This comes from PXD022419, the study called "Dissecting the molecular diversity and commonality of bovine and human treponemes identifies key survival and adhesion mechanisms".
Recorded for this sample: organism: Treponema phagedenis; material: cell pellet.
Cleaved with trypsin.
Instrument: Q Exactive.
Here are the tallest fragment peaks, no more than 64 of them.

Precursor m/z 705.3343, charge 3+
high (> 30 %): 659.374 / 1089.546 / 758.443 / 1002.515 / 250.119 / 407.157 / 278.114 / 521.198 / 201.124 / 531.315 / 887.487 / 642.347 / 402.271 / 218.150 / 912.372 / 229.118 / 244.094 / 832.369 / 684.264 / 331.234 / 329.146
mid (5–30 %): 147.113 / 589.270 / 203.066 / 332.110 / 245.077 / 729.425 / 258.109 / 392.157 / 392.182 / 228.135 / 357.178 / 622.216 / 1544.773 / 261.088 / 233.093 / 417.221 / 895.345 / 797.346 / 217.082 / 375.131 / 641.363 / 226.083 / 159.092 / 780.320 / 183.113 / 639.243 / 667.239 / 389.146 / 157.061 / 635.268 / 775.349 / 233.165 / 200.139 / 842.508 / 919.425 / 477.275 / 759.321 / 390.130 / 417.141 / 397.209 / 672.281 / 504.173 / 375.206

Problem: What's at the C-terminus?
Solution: K = lysine.

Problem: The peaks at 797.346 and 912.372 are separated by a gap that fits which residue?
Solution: The two peaks differ by 115.026; this matches aspartate (D), residue mass 115.027.

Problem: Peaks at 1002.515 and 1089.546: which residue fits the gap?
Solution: The spacing of 87.031 matches serine (S), whose residue mass is 87.032.

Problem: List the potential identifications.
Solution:
1) NYNEYLDISDEVQEALAK | secure

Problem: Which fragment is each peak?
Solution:
y1+	147.113
y2+	218.150
y3+	331.234
y4+	402.271
y5+	531.315
y6+	659.374
y7+	758.443
y8+	887.487
y9+	1002.515
y10+	1089.546
b2+	278.114
b3+	392.157
b4+	521.198
b5+	684.264
b6+	797.346
b7+	912.372
y2-H2O+	200.139
y2-NH3+	201.124
y6-H2O+	641.363
y6-NH3+	642.347
b2-NH3+	261.088
b3-NH3+	375.131
b4-NH3+	504.173
b5-NH3+	667.239
b6-NH3+	780.320
b7-NH3+	895.345
a2+	250.119
internal SD	203.066
internal DE-CO	217.082
internal NE-H2O	226.083
internal VQ	228.135
internal LD	229.118
internal NE	244.094
internal DE	245.077
internal QE	258.109
internal QEA	329.146
internal SDE	332.110
internal EVQ	357.178
internal YNE-H2O	389.146
internal YLD	392.182
internal YNE	407.157

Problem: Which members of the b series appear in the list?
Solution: b2, b3, b4, b5, b6 and b7.

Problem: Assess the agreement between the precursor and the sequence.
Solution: From the calculated m/z, 705.3357, an error of -1.9 ppm follows.